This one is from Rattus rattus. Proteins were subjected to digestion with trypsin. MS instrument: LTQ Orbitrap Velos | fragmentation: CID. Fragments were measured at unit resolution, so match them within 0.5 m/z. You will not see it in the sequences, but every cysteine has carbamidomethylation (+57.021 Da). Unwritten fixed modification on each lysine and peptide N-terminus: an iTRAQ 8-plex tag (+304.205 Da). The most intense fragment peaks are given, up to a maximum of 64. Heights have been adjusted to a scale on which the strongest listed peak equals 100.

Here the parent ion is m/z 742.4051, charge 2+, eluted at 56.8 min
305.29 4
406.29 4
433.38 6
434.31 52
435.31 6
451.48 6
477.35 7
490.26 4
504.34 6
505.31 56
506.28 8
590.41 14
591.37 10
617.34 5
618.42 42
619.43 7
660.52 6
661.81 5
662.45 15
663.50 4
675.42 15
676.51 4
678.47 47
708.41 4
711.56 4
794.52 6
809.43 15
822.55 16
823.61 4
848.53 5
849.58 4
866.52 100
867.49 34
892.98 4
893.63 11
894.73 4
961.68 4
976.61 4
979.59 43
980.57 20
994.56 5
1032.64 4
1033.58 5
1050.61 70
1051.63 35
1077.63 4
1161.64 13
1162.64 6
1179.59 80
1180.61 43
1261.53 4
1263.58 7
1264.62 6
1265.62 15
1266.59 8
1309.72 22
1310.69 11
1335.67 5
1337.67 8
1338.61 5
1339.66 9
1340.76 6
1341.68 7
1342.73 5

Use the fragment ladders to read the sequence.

Precursor neutral mass is 1482.796 Da (m/z 742.4051, charge state 2+).

y ladder as read from the C-terminus, with water plus a proton (19.018) as the base:
y? 591.37: +572.35 = an unassigned stretch
y? 662.45: +71.08 = A
y? 809.43: +146.98 = F
y? 866.52: +57.09 = G
y? 979.59: +113.07 = L/I
y? 1050.61: +71.02 = A
End of the y ladder to MH+: 433.19 = E with the terminal +304.21

b-ion series, N-terminus onward, starting at 1.007 (a proton):
b1 434.31: +433.30 = E with the terminal +304.21
b2 505.31: +71.00 = A
b3 618.42: +113.11 = L/I
b4 675.42: +57.00 = G
b5 822.55: +147.13 = F
b6 893.63: +71.08 = A
b7 994.56: +100.93 = T
b? 1309.72: +315.16 = a gap, perhaps E + W
Last b ion to MH+ minus water: 156.07 = R

Putting the steps together: EALGFAT<gap 315.16>R. This is not a full sequence. Any L could be I.

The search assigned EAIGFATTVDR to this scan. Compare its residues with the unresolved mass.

315.16: TVD, 315.143 by calculation
Total: 1482.799 Da calculated, 1482.796 Da from the precursor.

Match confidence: almost certain, 99%
Peaks accounted for: 591.37: y5 | 662.45: y6 | 809.43: y7 | 866.52: y8 | 979.59: y9 | 1050.61: y10 | 434.31: b1 | 505.31: b2 | 618.42: b3 | 675.42: b4 | 822.55: b5 | 893.63: b6 | 994.56: b7 | 1309.72: b10 | 848.53: y8-H2O | 961.68: y9-H2O | 1032.64: y10-H2O | 1033.58: y10-NH3 | 976.61: b7-H2O | 1077.63: b8-H2O | 406.29: a1 | 477.35: a2 | 590.41: a3 | 794.52: a5 | 435.31: b1 isotope | 506.28: b2 isotope | 619.43: b3 isotope | 663.50: y6 isotope | 676.51: b4 isotope | 823.61: b5 isotope | 867.49: y8 isotope | 894.73: b6 isotope | 980.57: y9 isotope | 1051.63: y10 isotope | 1310.69: b10 isotope